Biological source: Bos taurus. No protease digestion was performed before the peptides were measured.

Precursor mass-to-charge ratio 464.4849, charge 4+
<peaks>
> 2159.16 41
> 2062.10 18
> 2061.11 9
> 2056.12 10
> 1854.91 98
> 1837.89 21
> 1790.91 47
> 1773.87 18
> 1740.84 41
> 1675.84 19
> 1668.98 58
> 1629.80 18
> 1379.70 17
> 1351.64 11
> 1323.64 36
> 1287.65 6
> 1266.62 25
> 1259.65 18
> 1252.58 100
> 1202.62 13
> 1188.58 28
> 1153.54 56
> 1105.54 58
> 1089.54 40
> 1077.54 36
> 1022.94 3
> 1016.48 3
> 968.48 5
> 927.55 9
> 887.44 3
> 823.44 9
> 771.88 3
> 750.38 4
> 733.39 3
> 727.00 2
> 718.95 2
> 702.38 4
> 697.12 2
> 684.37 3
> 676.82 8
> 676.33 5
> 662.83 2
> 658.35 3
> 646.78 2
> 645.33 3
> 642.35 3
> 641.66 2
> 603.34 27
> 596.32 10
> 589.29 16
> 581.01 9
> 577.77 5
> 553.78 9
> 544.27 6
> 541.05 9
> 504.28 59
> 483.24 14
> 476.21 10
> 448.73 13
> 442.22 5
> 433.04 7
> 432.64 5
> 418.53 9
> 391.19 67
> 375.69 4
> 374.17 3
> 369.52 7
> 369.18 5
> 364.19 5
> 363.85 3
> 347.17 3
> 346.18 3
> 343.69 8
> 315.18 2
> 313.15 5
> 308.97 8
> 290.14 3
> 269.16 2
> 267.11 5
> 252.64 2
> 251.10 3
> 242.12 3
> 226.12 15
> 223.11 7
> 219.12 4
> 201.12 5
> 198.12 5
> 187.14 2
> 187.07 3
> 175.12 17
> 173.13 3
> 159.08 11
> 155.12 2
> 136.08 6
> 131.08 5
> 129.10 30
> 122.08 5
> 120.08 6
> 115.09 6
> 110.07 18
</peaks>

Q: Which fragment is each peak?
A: H immonium (110.07); Y immonium (136.08); y1 (175.12); a2 (198.12); internal-SY-CO (223.11); b2 (226.12); internal-SY (251.10); y4^2 (252.64); internal-HE (267.11); y2 (290.14); b3 (313.15); y6-CH4SO^2 (343.69); internal-SYL (364.19); b9^3 (369.18); y3-NH3 (374.17); y6^2 (375.69); y3 (391.19); b4 (476.21); y4 (504.28); b9-H2O^2 (544.27); b5 (589.29); y5 (603.34); b11^2 (676.33); b6-H2O (684.37); b6 (702.38); y6 (750.38); y12^2 (771.88); y7-CH4SO (823.44); y7 (887.44); b8 (968.48); y8 (1016.48); a9 (1077.54); y9-CH4SO (1089.54); b9 (1105.54); y9 (1153.54); b10-CH4SO (1188.58); y10-CH4SO (1202.62); b10 (1252.58); y10 (1266.62); b11-CH4SO (1287.65); a11 (1323.64); b11 (1351.64); y11 (1379.70); y13 (1629.80); y14-NH3 (1740.84); prec (1854.91)

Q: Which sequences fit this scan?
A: PQSYLIHEHM(+15.99)VITDR, confident, 99%

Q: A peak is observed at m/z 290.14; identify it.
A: The m/z 290.14 peak is y2, meaning the last 2 residues (DR), charge 1+.

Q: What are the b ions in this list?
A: b2, b3, b4, b5, b6, b8, b9, b10 and b11.